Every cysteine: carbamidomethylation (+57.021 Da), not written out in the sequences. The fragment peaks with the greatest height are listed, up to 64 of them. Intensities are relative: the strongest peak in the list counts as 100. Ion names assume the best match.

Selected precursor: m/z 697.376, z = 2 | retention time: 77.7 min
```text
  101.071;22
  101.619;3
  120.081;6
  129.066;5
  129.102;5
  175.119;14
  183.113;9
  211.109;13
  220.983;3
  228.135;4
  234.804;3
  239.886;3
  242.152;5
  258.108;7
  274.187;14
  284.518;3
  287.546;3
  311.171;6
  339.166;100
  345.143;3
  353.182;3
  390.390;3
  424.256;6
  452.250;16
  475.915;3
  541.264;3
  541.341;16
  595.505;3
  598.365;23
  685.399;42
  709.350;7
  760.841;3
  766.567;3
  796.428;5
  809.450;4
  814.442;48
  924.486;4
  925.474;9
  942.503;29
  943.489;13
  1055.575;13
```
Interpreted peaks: no ion series assigned
Proposed peptides: no reliable match
Precursor neutral mass: 1392.737 Da

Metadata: Organism: Homo sapiens. Sample details: material: wound fluid; clinical group: fingertip amputation wound; treatment: silicone finger cap. The proteins had been digested by trypsin. Mass spectrometer used: Q Exactive HF.